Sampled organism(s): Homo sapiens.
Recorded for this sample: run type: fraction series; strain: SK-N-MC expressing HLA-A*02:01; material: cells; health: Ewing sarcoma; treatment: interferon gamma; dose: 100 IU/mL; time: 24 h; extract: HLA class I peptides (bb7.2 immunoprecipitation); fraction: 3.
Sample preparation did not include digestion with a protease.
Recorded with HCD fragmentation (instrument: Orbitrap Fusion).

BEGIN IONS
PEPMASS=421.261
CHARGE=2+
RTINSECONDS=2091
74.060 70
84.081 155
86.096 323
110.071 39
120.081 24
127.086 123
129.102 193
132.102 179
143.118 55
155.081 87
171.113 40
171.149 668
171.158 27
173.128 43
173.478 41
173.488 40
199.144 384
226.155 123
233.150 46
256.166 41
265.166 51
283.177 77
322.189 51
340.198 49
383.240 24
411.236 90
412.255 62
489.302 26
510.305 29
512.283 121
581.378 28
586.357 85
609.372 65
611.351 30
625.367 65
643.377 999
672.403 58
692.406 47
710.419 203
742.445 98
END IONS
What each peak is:
ion	m/z
y1	132.10
y2	233.15
y5	489.30
y6	586.36
y7	643.38
y7++	322.19
y8	742.45
b2	199.14
b3	256.17
b7	609.37
b8	710.42
y7-H2O	625.37
b8-H2O	692.41
a2	171.15
a7	581.38
prec-H2O++	412.26
int(GP-CO)	127.09
int(GP)	155.08
int(PK)	226.16
int(GPK)	283.18
int(GPKG)	340.20
imm T	74.06
imm K-NH3	84.08
imm L/I	86.10
Best match: VVGPKGATI [99%]
Formula: C38H68N10O11
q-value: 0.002
Residues whose order the peaks leave open: K5-A7